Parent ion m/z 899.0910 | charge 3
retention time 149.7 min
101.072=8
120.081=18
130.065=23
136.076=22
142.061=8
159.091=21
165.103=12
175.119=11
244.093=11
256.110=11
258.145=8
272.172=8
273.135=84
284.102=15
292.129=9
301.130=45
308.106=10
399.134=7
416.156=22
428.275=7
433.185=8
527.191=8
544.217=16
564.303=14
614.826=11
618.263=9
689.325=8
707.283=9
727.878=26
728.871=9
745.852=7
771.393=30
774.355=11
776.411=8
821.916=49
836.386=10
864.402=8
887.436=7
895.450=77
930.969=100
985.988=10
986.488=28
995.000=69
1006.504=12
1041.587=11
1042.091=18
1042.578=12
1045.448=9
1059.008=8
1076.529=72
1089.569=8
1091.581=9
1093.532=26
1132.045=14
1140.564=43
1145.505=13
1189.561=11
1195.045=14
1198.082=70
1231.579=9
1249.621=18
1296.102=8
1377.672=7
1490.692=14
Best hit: NWDQYQAFTSPETPLSLC[Carbamidomethyl]ERPR, probability 99%
Chemical formula: C118H175N33O38S; Protein's organism: Gallus gallus; Observed mass: 2694.251 Da; Stretches of unproven order: N1-W2, P11-E12, P14-E19
Annotated peaks: {"101.072": "Imm-Q", "120.081": "Imm-F", "136.076": "Imm-Y", "159.091": "Imm-W", "175.119": "y1+", "244.093": "internal-DQ", "272.172": "y2+", "273.135": "a2+", "284.102": "b2-NH3+", "292.129": "internal-QY", "301.130": "b2+", "399.134": "b3-NH3+", "416.156": "b3+", "428.275": "y3+", "527.191": "b4-NH3+", "544.217": "b4+", "564.303": "y9++", "614.826": "y10++", "707.283": "b5+", "727.878": "y12++", "771.393": "y13++", "821.916": "y14++", "895.450": "y15++", "930.969": "y16++", "985.988": "y17-H2O++", "986.488": "y17-NH3++", "995.000": "y17++", "1076.529": "y18++", "1132.045": "y19-NH3++", "1140.564": "y19++", "1189.561": "y20-NH3++", "1198.082": "y20++"}

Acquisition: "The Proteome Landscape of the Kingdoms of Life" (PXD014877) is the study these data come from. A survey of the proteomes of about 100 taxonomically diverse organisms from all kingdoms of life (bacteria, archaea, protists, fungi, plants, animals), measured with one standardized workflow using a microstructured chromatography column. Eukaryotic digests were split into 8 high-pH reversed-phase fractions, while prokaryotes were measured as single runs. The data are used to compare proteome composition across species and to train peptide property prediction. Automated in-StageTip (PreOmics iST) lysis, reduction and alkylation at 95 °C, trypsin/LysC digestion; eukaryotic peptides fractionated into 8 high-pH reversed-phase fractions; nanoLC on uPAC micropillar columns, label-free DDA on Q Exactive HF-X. The peptides result from digestion with trypsin. Fragmentation: HCD.